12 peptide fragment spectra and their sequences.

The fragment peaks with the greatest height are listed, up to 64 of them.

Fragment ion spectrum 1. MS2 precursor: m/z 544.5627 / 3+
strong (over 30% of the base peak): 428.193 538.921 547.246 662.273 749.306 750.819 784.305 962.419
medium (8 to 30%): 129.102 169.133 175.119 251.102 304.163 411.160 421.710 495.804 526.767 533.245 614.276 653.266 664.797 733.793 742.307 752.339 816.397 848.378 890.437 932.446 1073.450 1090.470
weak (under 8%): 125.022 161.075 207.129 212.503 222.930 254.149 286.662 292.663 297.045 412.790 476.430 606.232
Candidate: MGDTHQNVSDNEER (99%)
Error: +1.3 ppm
Matched intensity: 61%
Annotation: 161.08 [a2], 175.12 [y1], 304.16 [y2], 411.16 [int. GDTH], 547.25 [y4], 614.28 [y10^2+], 662.27 [y5], 664.80 [y11^2+], 742.31 [y13-17^2+], 749.31 [y6], 750.82 [y13^2+], 784.31 [b7], 848.38 [y7], 962.42 [y8], 1073.45 [y9-17], 1090.47 [y9]

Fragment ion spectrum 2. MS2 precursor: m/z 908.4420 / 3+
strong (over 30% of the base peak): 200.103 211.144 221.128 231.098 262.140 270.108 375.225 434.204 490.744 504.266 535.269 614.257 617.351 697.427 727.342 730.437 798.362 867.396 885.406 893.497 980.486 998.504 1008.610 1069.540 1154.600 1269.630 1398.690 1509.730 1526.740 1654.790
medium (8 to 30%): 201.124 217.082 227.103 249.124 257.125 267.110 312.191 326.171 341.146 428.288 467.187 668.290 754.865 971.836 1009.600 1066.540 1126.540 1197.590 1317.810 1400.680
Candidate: EHEAFLASLAGAQEDFNYLLELDK (95%)
Error: -3.1 ppm
Matched intensity: 69%
Annotation: 200.10 [int. AQ], 201.12 [int. SL], 257.13 [int. GAQ], 262.14 [y2], 267.11 [b2], 375.23 [y3], 434.20 [b8-18^2+], 467.19 [b4], 490.74 [b9-18^2+], 504.27 [y4], 535.27 [b10^2+], 614.26 [b5], 617.35 [y5], 727.34 [b6], 730.44 [y6], 754.87 [y12-18^2+], 867.40 [b8-18], 885.41 [b8], 893.50 [y7], 980.49 [b9-18], 998.50 [b9], 1069.54 [b10], 1126.54 [b11], 1154.60 [y9], 1197.59 [b12], 1269.63 [y10], 1398.69 [y11], 1509.73 [y12-17], 1526.74 [y12], 1654.79 [y14]

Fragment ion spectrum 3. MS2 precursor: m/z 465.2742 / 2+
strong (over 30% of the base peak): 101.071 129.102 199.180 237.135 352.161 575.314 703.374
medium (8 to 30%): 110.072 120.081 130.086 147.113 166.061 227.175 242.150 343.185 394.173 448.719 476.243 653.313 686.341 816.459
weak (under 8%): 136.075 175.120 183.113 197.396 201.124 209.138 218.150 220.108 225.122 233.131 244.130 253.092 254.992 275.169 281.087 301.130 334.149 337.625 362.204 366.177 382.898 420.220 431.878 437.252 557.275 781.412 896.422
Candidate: LLQVNSGAK (99%)
Error: -0.4 ppm
Matched intensity: 57%
Annotation: 101.07 [immonium Q], 129.10 [y1-18], 130.09 [y1-17], 147.11 [y1], 199.18 [a2], 201.12 [y2-17], 218.15 [y2], 227.18 [b2], 242.15 [int. LQ], 275.17 [y3], 343.19 [y7-18^2+], 362.20 [y4], 476.24 [y5], 575.31 [y6], 686.34 [y7-17], 703.37 [y7], 816.46 [y8]

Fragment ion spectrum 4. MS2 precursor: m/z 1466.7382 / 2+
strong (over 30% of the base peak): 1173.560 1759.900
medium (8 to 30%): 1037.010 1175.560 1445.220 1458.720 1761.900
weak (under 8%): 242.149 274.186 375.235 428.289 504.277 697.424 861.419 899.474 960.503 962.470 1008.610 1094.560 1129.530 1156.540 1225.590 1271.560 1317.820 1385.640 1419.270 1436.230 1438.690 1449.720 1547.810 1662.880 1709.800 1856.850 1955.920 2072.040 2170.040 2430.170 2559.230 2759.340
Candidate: LQLEYVDVVFANRPDPNTPMEETVR (90%)
Error: +6.2 ppm
Matched intensity: 66%
Annotation: 242.15 [b2], 274.19 [y2], 375.24 [y3], 504.28 [y4], 861.42 [b7], 960.50 [b8], 962.47 [y8], 1156.54 [y10-17], 1173.56 [y10], 1271.56 [y11-17], 1385.64 [y12], 1547.81 [b13], 1709.80 [y15-17], 1759.90 [b15], 1856.85 [y16-17], 1955.92 [y17-17], 2072.04 [b18], 2170.04 [y19-17]

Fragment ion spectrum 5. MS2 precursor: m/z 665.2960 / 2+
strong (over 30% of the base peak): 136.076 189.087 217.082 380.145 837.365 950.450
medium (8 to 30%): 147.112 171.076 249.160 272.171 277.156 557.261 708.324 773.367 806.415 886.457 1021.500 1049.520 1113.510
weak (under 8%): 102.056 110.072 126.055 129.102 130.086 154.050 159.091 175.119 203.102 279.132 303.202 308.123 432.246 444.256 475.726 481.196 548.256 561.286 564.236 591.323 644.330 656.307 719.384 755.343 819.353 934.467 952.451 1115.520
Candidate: SEYLEM(ox)EEGVK (99%)
Error: -2.4 ppm
Matched intensity: 84%
Annotation: 102.06 [immonium E], 129.10 [y1-18], 130.09 [y1-17], 136.08 [immonium Y], 147.11 [y1], 189.09 [a2], 217.08 [b2], 249.16 [int. YL-28], 277.16 [int. YL], 303.20 [y3], 380.15 [b3], 432.25 [y4], 475.73 [y8^2+], 548.26 [y9-18^2+], 557.26 [y9^2+], 561.29 [y5], 708.32 [y6], 773.37 [y7-64], 819.35 [y7-18], 837.37 [y7], 886.46 [y8-64], 950.45 [y8], 1049.52 [y9-64], 1113.51 [y9]

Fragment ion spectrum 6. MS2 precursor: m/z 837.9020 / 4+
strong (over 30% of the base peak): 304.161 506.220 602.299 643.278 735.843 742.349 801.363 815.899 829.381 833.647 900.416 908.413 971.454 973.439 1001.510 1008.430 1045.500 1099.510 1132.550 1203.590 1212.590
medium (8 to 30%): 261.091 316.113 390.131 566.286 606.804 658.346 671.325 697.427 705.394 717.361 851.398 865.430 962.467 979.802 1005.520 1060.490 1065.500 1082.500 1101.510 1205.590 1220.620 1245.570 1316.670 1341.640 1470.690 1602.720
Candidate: QSPTPVLHSAMALAEDVMEELQAASVHSDER (90%)
Error: +0.8 ppm
Matched intensity: 78%
Annotation: 261.09 [int. ME], 304.16 [y2], 316.11 [int. AED], 390.13 [int. MEE], 506.22 [y4], 566.29 [b11-18^2+], 602.30 [b12-17^2+], 606.80 [y11^2+], 643.28 [y5], 658.35 [b13-18^2+], 671.33 [y12^2+], 705.39 [b7-18], 735.84 [y13^2+], 742.35 [y6], 801.36 [y14^2+], 815.90 [b16-18^2+], 829.38 [y7], 833.65 [precursor-17^4+], 865.43 [b17-18^2+], 900.42 [y8], 908.41 [y16^2+], 971.45 [y9], 1001.51 [b10-17], 1060.49 [b20-17^2+], 1082.50 [y10-17], 1099.51 [y10], 1132.55 [b11-17], 1203.59 [b12-17], 1212.59 [y11], 1220.62 [b12], 1316.67 [b13-17], 1341.64 [y12], 1470.69 [y13]

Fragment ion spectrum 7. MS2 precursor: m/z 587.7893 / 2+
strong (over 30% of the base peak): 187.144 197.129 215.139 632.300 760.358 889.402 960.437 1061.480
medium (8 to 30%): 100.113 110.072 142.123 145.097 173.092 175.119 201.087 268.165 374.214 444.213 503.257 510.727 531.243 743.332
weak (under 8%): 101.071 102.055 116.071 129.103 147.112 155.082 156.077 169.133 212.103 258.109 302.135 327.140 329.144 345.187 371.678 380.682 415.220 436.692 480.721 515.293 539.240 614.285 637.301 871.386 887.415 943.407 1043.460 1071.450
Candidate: ITAEQEEAQR (99%)
Error: +1.2 ppm
Matched intensity: 82%
Annotation: 101.07 [immonium Q], 102.06 [immonium E], 145.10 [int. TA-28], 155.08 [int. TA-18], 173.09 [int. TA], 175.12 [y1], 187.14 [a2], 197.13 [b2-18], 201.09 [int. AE], 215.14 [b2], 258.11 [int. EQ], 268.17 [b3-18], 302.14 [int. TAE], 329.14 [int. AEQ], 371.68 [y6-18^2+], 374.21 [y3], 380.68 [y6^2+], 415.22 [b4], 436.69 [y7-17^2+], 480.72 [y8^2+], 503.26 [y4], 531.24 [y9^2+], 614.29 [y5-18], 632.30 [y5], 743.33 [y6-17], 760.36 [y6], 871.39 [y7-18], 889.40 [y7], 943.41 [y8-17], 960.44 [y8], 1061.48 [y9]

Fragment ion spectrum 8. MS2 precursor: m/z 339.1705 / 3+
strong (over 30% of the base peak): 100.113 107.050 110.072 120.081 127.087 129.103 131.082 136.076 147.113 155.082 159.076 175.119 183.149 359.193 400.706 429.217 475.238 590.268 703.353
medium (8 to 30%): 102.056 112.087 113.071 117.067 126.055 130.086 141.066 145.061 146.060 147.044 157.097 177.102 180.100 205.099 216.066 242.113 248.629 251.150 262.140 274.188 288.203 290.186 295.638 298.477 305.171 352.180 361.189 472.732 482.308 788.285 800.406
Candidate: ASGPIDHYR (99%)
Error: +1.4 ppm
Matched intensity: 57%
Annotation: 110.07 [immonium H], 112.09 [immonium R-17], 117.07 [int. SG-28], 127.09 [int. GP-28], 131.08 [a2], 136.08 [immonium Y], 141.07 [b2-18], 145.06 [int. SG], 155.08 [int. GP], 159.08 [b2], 175.12 [y1], 242.11 [int. SGP], 295.64 [y4^2+], 352.18 [y5^2+], 400.71 [y6^2+], 429.22 [y7^2+], 472.73 [y8^2+], 475.24 [y3], 590.27 [y4], 703.35 [y5], 800.41 [y6]

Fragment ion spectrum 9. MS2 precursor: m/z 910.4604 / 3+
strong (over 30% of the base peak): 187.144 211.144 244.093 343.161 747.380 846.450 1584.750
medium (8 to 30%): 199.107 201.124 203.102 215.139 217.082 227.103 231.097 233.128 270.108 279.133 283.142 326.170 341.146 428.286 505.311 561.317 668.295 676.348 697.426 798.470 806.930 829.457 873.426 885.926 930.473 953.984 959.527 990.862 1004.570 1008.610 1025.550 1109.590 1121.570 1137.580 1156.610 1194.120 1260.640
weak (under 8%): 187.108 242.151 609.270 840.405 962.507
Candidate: ENVIYLANHQSTVDWIVADMLAAR (90%)
Error: -1.8 ppm
Matched intensity: 45%
Annotation: 201.12 [int. TV], 244.09 [b2], 343.16 [b3], 561.32 [y5], 676.35 [y6], 747.38 [y7], 846.45 [y8], 885.93 [b15^2+], 959.53 [y9], 1137.58 [y20^2+], 1194.12 [y21^2+], 1260.64 [y11], 1584.75 [b14]

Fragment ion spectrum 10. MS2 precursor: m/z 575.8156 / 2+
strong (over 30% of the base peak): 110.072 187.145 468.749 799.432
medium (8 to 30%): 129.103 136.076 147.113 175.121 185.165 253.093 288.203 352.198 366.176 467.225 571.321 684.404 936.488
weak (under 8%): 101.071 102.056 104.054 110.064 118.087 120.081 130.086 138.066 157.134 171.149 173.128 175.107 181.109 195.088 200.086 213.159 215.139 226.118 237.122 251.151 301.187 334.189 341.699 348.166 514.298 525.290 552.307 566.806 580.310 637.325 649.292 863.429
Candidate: TLHDIGPEIR (99%)
Error: +2.1 ppm
Matched intensity: 78%
Annotation: 102.06 [immonium E], 110.07 [immonium H], 175.12 [y1], 187.15 [a2], 215.14 [b2], 251.15 [int. LH], 253.09 [int. HD], 288.20 [y2], 334.19 [b3-18], 352.20 [b3], 366.18 [int. LHD], 467.23 [b4], 468.75 [y8^2+], 514.30 [y4], 525.29 [y9^2+], 566.81 [precursor-18^2+], 571.32 [y5], 580.31 [b5], 637.33 [b6], 684.40 [y6], 799.43 [y7], 863.43 [b8], 936.49 [y8]

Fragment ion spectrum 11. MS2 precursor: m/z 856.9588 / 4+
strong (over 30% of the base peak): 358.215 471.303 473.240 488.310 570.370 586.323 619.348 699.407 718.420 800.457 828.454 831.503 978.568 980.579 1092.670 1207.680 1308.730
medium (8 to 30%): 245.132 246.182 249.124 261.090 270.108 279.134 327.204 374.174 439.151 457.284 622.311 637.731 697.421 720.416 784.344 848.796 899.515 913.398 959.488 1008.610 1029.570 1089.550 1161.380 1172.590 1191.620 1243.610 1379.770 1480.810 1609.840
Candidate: VINIFQSNLFQALIDIQEFYEVTLLDNPK (90%)
Error: +2.8 ppm
Matched intensity: 22%
Annotation: 327.20 [b3], 358.22 [y3], 473.24 [y4], 586.32 [y5], 699.41 [y6], 800.46 [y7], 899.52 [y8], 1029.57 [b9], 1191.62 [y10]

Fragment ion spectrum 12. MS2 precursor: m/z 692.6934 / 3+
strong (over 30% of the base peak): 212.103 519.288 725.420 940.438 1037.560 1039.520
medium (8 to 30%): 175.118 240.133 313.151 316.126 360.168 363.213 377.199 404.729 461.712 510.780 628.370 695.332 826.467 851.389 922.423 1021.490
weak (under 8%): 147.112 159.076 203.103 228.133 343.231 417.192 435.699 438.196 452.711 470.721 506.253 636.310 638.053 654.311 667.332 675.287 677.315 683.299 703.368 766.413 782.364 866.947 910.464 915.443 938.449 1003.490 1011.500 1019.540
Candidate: EKSPPDQSAVPNTPPSTPVK (90%)
Error: +2.3 ppm
Matched intensity: 79%
Annotation: 147.11 [y1], 159.08 [int. SA], 212.10 [int. PN], 240.13 [b2-18], 313.15 [int. PNT], 343.23 [y3], 363.21 [y7^2+], 404.73 [y8-18^2+], 438.20 [int. PPDQ], 461.71 [b9-18^2+], 470.72 [b9^2+], 510.78 [y10-17^2+], 519.29 [y10^2+], 628.37 [y6], 636.31 [b6-18], 654.31 [b6], 667.33 [b13-18^2+], 703.37 [y14-17^2+], 725.42 [y7], 782.36 [b7], 826.47 [y8], 851.39 [b8-18], 922.42 [b9-18], 940.44 [b9], 1019.54 [y10-18], 1021.49 [b10-18], 1037.56 [y10], 1039.52 [b10]

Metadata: Origin (species): Mus musculus. Protease for the digest: trypsin. The instrument in this experiment was Q Exactive.